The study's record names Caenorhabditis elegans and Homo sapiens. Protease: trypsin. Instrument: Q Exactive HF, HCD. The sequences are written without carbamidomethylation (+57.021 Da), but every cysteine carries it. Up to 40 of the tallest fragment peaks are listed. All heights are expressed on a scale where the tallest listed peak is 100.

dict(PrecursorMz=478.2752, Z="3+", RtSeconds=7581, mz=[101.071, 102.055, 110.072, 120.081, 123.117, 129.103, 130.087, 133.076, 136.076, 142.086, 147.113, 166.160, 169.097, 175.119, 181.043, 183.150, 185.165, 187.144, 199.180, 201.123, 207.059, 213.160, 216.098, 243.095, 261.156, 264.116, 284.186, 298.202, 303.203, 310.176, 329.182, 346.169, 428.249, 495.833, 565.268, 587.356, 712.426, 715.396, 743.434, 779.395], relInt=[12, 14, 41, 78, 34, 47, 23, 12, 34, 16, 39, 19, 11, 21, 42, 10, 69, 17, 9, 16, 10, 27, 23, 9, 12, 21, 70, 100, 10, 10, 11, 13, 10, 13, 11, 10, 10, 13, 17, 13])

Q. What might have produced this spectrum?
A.
- IVSQLLTLM[Oxidation]DGVK [high, 99%]

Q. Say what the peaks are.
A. [(147.113, "y1"), (303.203, "y3"), (565.268, "y5"), (779.395, "y7"), (213.160, "b2"), (428.249, "b4"), (129.103, "y1-H2O"), (130.087, "y1-NH3"), (715.396, "y7-CH4SO"), (185.165, "a2"), (329.182, "internal SQL"), (101.071, "Imm-Q")]

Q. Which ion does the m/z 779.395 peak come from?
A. The peak at m/z 779.395 is the ion y7, which here means the last 7 residues (TLMDGVK), charge 1+.

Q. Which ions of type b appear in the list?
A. b2 and b4.